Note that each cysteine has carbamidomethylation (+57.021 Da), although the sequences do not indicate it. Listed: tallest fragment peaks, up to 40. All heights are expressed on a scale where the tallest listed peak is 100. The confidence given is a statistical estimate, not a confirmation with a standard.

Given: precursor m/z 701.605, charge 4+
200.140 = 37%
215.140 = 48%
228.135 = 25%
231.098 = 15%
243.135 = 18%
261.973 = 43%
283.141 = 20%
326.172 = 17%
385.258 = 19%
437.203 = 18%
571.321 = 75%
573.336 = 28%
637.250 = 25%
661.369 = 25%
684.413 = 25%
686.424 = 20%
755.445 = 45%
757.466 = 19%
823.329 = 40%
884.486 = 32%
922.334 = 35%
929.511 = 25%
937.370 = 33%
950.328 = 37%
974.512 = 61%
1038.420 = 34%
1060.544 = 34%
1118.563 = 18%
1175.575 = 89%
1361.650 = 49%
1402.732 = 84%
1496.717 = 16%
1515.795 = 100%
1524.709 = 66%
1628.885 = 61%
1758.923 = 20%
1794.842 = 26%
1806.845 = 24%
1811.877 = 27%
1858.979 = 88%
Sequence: SENTHHVSLIENYPANLEALGEPIR 90%
Intensity explained: 26%
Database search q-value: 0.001
Source protein: Obscurin isoform X1 (obscnb, A0AC58ISB4)
Protein positions: 5869-5893
Protein's organism: Danio rerio
Neutral mass: 2802.391 Da
Order not fixed by the main ion series: S1-I10, E11-N12, P14-N16, G21-E22, P23-R25
Fragment ions: 571.321 y5+, 1524.709 b13+, 1361.650 b12+, 755.445 y7+, 884.486 y8+, 684.413 y6+, 1806.845 b16+, 283.141 int(PAN), 385.258 y3+, 1118.563 b10+, 1496.717 a13+

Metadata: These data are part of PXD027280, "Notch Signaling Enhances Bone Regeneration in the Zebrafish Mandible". The sample was taken from Danio rerio. Conditions of this sample: material: regenerating mandible tissue. The enzyme used for digestion was trypsin. For these measurements the instrument was Q Exactive HF. These are deconvoluted peaks, so an ion of higher charge, the precursor included, can appear at its 1+ m/z.